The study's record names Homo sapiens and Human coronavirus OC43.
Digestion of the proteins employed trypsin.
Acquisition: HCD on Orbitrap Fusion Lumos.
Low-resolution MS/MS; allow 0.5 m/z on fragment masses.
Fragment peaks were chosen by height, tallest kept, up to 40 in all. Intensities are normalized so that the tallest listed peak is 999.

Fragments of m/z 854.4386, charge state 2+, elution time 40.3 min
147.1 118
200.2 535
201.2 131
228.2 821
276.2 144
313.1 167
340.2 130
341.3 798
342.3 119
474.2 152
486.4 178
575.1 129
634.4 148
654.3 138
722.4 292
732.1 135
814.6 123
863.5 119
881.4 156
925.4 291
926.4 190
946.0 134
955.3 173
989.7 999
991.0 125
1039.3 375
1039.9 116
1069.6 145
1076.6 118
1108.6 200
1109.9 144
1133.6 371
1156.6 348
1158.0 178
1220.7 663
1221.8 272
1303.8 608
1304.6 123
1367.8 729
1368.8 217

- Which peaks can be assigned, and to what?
  276.2 (y2 +TR) | 722.4 (y6) | 989.7 (y9 +PAV) | 1076.6 (y10 +S) | 1133.6 (y11 +G) | 1220.7 (y12 +S) | 1367.8 (y13 +F) | 228.2 (b2 +NL) | 341.3 (b3 +L) | 486.4 (y9-H2O++) | 732.1 (y14-H2O++) | 1069.6 (b11-H2O) | 200.2 (a2) | 1221.8 (y12 isotope) | 1368.8 (y13 isotope)

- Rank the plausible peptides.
  NLLFSGSPAVTM(ox)TPTR
Probability: 99%

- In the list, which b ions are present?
  b2 and b3.

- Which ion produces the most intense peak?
  m/z 989.7 corresponds to y9, i.e. the last 9 residues (PAVTMTPTR), charge 1+.